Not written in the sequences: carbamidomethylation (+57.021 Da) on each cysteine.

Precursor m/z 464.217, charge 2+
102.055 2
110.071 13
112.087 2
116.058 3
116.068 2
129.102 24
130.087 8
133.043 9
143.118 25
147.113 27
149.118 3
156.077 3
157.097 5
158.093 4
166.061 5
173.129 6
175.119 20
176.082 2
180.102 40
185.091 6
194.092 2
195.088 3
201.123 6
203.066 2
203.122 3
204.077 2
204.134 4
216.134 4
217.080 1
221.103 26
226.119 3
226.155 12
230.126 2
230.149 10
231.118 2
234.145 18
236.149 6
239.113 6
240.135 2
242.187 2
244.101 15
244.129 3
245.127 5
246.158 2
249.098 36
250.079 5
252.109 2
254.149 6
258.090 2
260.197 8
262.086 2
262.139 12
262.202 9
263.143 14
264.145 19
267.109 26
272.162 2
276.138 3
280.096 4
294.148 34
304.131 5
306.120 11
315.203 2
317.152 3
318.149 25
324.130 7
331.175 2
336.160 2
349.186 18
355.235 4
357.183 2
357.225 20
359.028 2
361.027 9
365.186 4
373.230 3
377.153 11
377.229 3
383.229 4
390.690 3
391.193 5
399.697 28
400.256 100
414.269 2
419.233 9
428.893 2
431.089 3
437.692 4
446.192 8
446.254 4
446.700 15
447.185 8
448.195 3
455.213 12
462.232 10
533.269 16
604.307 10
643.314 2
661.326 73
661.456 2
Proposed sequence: EHGAAASER [99%]
Calculated mass: 926.4206 Da
Explained intensity: 30%
Bonds covered: 7 of 8
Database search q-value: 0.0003
Precursor neutral mass: 926.419 Da
Fragment annotation: a1 102.055, imm H 110.071, imm R-NH3 112.087, y1-NH3 158.093, y1 175.119, a2 239.113, b2-H2O 249.098, b2 267.109, b3-H2O 306.120, b3 324.130, b4-H2O 377.153, y8-H2O++ 390.690, y3 391.193, y8++ 399.697, b5-H2O 448.195, parent-H2O++ 455.213, y4 462.232, y5 533.269, y6 604.307, y7-H2O 643.314, y7 661.326

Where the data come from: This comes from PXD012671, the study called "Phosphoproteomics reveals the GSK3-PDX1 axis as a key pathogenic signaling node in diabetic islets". The study's record names Homo sapiens and Mus musculus. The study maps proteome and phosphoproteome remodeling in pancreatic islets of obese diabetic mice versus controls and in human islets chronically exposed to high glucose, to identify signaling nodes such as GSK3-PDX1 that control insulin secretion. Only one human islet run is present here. SDC lysis, single-step reduction/alkylation, tryptic digestion (iST); phosphopeptides enriched with TiO2 (EasyPhos); single-run LC-MS/MS without prefractionation on Q Exactive. Recorded for this sample: material: pancreatic islets. Cleavage enzyme: trypsin. Fragment spectra were generated by HCD and measured on Q Exactive.